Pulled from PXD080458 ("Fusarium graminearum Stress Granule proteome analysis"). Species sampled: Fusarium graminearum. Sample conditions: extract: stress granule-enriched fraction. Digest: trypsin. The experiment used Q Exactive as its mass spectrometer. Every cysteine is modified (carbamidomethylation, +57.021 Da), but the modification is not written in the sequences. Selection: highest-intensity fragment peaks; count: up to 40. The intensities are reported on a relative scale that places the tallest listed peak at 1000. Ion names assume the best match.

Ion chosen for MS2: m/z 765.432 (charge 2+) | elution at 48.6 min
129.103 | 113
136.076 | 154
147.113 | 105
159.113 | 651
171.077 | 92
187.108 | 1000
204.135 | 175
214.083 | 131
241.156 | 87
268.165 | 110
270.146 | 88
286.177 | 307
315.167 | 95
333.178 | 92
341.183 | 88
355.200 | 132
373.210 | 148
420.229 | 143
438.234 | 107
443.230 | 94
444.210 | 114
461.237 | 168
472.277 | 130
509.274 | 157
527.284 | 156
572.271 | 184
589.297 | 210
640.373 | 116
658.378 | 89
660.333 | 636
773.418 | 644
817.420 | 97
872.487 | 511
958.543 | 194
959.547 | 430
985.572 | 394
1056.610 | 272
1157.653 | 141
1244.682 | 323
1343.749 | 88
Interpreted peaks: 147.113 is y(1) +K, 204.135 is y(2) +G, 333.178 is y(3) +E, 461.237 is y(4) +Q, 589.297 is y(5) +Q, 660.333 is y(6) +A, 773.418 is y(7) +I, 872.487 is y(8) +V, 985.572 is y(9) +L, 1056.610 is y(10) +A, 1157.653 is y(11) +T, 1244.682 is y(12) +S, 1343.749 is y(13) +V, 187.108 is b(2) +SV, 286.177 is b(3) +V, 373.210 is b(4) +S, 658.378 is b(7) +TAL, 129.103 is y(1)-H2O, 315.167 is y(3)-H2O, 443.230 is y(4)-H2O, 444.210 is y(4)-NH3, 572.271 is y(5)-NH3, 268.165 is b(3)-H2O, 355.200 is b(4)-H2O, 527.284 is b(6)-H2O, 640.373 is b(7)-H2O, 159.113 is a(2)
Match: SVVSTALVIAQQEGK
Confidence: 0.99
Molecular formula: C66H116N18O23
Monoisotopic mass: 1528.8461 Da
Share of listed intensity explained: 79%
Bonds covered: 13 of 14
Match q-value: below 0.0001